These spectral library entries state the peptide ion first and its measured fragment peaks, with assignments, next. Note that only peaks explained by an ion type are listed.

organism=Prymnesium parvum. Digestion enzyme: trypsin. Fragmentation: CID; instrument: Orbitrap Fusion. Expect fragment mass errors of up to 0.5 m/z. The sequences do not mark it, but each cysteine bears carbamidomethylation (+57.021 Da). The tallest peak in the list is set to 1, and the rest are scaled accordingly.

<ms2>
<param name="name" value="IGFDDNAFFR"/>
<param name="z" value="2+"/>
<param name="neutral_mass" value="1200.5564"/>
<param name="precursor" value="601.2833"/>
<mz>171.1 175.1 318.3 322.1 433.3 434.2 469.3 470.2 516.2 530.2 540.3 541.3 544.7 548.3 549.3 592.3 644.3 645.3 646.2 654.3 655.3 662.3 663.2 715.3 716.3 717.3 733.4 734.4 769.4 770.4 862.4 863.3 864.4 880.5 881.3 884.4 885.4 1009.4 1010.4 1027.5 1028.4 1031.5 1032.5 1088.6 1089.5</mz>
<relInt>0.03 0.07 0.11 0.60 0.48 0.09 0.80 0.18 1.00 0.06 0.47 0.10 0.10 0.39 0.07 0.13 0.05 0.17 0.05 0.62 0.17 0.07 0.02 0.06 0.24 0.05 0.07 0.02 0.80 0.24 0.03 0.12 0.04 0.09 0.03 0.96 0.42 0.02 0.05 0.09 0.04 0.44 0.26 0.73 0.44</relInt>
<ann>"b2" "y1" "b3" "y2" "b4" "b4 13C" "y3" "y3 13C" "y8^2+" "b5-H2O" "y4" "y4 13C" "y9^2+" "b5" "b5 13C" "p-H2O^2+" "b6-H2O" "b6-NH3" "b6-NH3 13C" "y5" "y5 13C" "b6" "b6 13C" "b7-H2O" "b7-NH3" "b7-NH3 13C" "b7" "b7 13C" "y6" "y6 13C" "b8-H2O" "b8-NH3" "b8-NH3 13C" "b8" "b8 13C" "y7" "y7 13C" "b9-H2O" "b9-NH3" "b9" "b9 13C" "y8" "y8 13C" "y9" "y9 13C"</ann>
</ms2>
Confidence: very high, 99%

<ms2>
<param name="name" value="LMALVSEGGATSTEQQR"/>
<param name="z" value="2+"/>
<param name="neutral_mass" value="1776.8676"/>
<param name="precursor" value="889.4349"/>
<mz>528.1 560.5 597.3 661.4 726.2 744.5 748.2 801.4 831.4 849.5 880.3 911.4 920.3 977.4 1012.5 1030.5 1034.4 1163.6 1250.6 1347.6 1349.7 1475.9 1603.6</mz>
<relInt>0.26 0.17 0.30 0.26 0.12 0.17 0.40 0.17 0.15 0.55 0.71 0.21 0.17 0.36 0.39 0.26 0.69 0.20 1.00 0.14 0.16 0.12 0.13</relInt>
<ann>"b5" "y4" "b6-H2O" "y5" "b7-H2O" "b7" "y6" "b8" "y7-H2O" "y7" "p-H2O^2+" "b10-H2O" "y8" "y9" "b11-H2O" "b11" "y10" "y11" "y12" "b14" "y13" "b15" "b16"</ann>
</ms2>
Confidence: very high, 99%

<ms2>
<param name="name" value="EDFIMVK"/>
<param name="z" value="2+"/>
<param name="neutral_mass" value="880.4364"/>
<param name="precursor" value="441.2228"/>
<mz>147.2 227.1 229.2 245.1 246.2 319.2 374.2 376.8 377.3 432.2 487.2 490.3 618.2 637.4 717.3</mz>
<relInt>0.08 0.02 0.12 0.02 0.21 0.03 0.06 0.03 1.00 0.31 0.53 0.11 0.17 0.05 0.13</relInt>
<ann>"y1" "b2-H2O" "y2-NH3" "b2" "y2" "y5^2+" "b3-H2O" "y6^2+" "y3" "p-H2O^2+" "b4-H2O" "y4" "b5-H2O" "y5" "b6-H2O"</ann>
</ms2>
Confidence: very high, 99%